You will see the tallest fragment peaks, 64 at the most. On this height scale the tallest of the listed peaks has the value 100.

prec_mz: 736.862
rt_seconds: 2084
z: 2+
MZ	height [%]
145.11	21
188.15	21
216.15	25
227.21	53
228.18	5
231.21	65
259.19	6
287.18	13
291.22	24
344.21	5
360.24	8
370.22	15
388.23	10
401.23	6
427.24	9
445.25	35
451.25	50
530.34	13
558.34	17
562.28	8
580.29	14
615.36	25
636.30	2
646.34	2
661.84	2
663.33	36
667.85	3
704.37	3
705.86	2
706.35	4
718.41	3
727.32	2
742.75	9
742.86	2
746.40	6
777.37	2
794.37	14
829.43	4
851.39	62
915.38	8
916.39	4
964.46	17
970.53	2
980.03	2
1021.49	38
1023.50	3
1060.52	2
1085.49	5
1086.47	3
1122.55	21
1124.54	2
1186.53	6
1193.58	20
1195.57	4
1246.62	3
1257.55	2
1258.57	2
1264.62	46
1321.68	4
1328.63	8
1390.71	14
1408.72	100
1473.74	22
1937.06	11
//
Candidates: {"(itraq4)-AATGLGMM(ox)EC(cam)K(itraq4)": "very strong, 99%"}
Modified residues: an iTRAQ 4-plex tag on the N-terminus, oxidation on M8, carbamidomethylation on C10 and an iTRAQ 4-plex tag on K11; Elemental formula: C54[13C]6H105N15[15N]2O19S3; Calculated mass: 1471.7077 Da; Protein: Elongation factor Ts (tsf, Q5F5F4); Residues: 14-24; Organism: Neisseria gonorrhoeae; Neutral mass: 1471.709 Da
Fragment matches: 145.11 -> cleaved tag; 188.15 -> a1+; 216.15 -> b1+; 259.19 -> a2+; 287.18 -> b2+; 291.22 -> y1+; 360.24 -> a3+; 370.22 -> b3-H2O+; 388.23 -> b3+; 427.24 -> b4-H2O+; 445.25 -> b4+; 451.25 -> y2+; 530.34 -> a5+; 558.34 -> b5+; 562.28 -> y3-H2O+; 580.29 -> y3+; 615.36 -> b6+; 663.33 -> y4-CH4SO+; 718.41 -> a7+; 727.32 -> y4+; 746.40 -> b7+; 794.37 -> y5-CH4SO+; 829.43 -> b8-CH4SO+; 851.39 -> y6-CH4SO+; 915.38 -> y6+; 1021.49 -> y8-CH4SO+; 1085.49 -> y8+; 1122.55 -> y9-CH4SO+; 1186.53 -> y9+; 1193.58 -> y10-CH4SO+

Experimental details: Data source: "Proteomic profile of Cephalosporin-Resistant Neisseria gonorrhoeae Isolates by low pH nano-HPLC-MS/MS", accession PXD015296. Sampled organism(s): Neisseria gonorrhoeae. The proteins were cleaved with trypsin. Measured on Q Exactive.